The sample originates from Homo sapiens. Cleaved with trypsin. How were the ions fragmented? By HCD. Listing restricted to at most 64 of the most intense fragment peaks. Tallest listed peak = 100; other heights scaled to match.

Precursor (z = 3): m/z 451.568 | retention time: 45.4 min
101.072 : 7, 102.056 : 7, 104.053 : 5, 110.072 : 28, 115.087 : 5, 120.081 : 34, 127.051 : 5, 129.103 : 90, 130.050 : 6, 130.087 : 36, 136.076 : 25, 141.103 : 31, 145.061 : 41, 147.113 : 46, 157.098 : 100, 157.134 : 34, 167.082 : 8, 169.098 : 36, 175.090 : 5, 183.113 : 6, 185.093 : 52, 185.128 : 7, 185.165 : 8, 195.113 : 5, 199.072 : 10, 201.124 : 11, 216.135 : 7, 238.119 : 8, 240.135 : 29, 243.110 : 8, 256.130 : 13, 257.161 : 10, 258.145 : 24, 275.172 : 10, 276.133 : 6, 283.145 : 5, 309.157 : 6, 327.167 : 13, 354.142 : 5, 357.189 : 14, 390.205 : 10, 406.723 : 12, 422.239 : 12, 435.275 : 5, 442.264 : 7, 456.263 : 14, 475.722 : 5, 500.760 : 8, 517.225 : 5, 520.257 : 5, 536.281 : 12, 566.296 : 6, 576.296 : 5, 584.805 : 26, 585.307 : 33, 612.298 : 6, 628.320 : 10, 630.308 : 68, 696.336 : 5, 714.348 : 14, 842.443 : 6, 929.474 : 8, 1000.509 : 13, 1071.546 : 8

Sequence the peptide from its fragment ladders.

Precursor: m/z 451.568; charge: 3+; neutral mass: 1351.682 Da.

y-ion series, C-terminus onward, starting at 19.018 (water plus a proton):
y1 147.113: +128.095 = K
y2 275.172: +128.059 = Q
y3 422.239: +147.067 = F
y4 585.307: +163.068 = Y
y5 714.348: +129.041 = E
y6 842.443: +128.095 = K
y7 929.474: +87.031 = S
y8 1000.509: +71.035 = A
y9 1071.546: +71.037 = A
Between the last y ion and the whole peptide (MH+): 281.14 = an unassigned stretch

Partial sequence: [281.14 Da]AASKEYFQK.

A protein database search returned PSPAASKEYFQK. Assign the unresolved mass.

PSP accounts for the 281.14 gap (calc. 281.138).
Total: 1351.677 Da calculated, 1351.682 Da from the precursor.

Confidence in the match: 99%
Annotated peaks: 101.07 imm Q | 102.06 imm E | 120.08 imm F | 129.10 y1-H2O+ | 130.09 y1-NH3+ | 136.08 imm Y | 141.10 internal PA-CO | 147.11 y1+ | 157.10 a2+ | 167.08 b2-H2O+ | 169.10 internal PA | 185.09 b2+ | 216.14 internal SK | 238.12 internal SPA-H2O | 240.14 internal PAA | 256.13 internal SPA | 257.16 y2-H2O+ | 258.15 y2-NH3+ | 275.17 y2+ | 276.13 internal FQ | 327.17 internal SPAA | 390.21 y10+++ | 422.24 y3+ | 500.76 y8++ | 536.28 y9++ | 576.30 y10-NH3++ | 584.81 y10++ | 585.31 y4+ | 628.32 y11++ | 696.34 y5-H2O+ | 714.35 y5+ | 842.44 y6+ | 929.47 y7+ | 1000.51 y8+ | 1071.55 y9+